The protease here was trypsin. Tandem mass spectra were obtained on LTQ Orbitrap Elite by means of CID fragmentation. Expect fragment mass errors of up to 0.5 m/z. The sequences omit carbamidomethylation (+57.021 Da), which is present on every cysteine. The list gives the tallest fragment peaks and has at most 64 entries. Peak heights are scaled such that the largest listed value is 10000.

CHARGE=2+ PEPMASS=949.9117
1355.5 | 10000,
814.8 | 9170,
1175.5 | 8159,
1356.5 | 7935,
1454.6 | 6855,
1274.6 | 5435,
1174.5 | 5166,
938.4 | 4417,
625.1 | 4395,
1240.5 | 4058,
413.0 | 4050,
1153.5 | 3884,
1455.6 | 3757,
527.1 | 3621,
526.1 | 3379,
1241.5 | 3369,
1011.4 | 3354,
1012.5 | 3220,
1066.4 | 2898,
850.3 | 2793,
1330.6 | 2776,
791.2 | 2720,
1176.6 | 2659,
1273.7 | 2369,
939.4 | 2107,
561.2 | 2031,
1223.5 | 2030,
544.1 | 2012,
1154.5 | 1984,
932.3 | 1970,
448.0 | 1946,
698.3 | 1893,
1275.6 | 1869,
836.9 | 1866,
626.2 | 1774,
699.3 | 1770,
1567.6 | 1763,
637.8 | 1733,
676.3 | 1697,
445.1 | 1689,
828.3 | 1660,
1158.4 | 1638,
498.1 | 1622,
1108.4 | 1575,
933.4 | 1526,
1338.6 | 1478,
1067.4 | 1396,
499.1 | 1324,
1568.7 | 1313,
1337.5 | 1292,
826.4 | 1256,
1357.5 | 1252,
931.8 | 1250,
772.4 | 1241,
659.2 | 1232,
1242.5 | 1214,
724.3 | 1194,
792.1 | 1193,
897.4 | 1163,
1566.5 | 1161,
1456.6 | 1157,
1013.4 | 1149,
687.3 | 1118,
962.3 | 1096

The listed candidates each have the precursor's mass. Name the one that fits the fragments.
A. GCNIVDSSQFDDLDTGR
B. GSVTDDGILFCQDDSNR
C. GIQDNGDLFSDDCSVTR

GCNIVDSSQFDDLDTGR, choice A. For the b and y ions, the match counts are 18 for A, 2 for B and 2 for C.

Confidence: very strong, 99%
Annotation: y4 (448.0); y5 (561.2); y6 (676.3); y7 (791.2); y8 (938.4); y9 (1066.4); y10 (1153.5); y11 (1240.5); y12 (1355.5); y13 (1454.6); y14 (1567.6); b4 (445.1); b5 (544.1); b6 (659.2); b10 (1108.4); b12 (1338.6); b14 (1566.5); y12-H2O (1337.5); b5-H2O (526.1); b5-NH3 (527.1); y7 iso1 (792.1); y8 iso1 (939.4); y9 iso1 (1067.4); y10 iso1 (1154.5); y11 iso1 (1241.5); y12 iso1 (1356.5); y13 iso1 (1455.6); y14 iso1 (1568.7)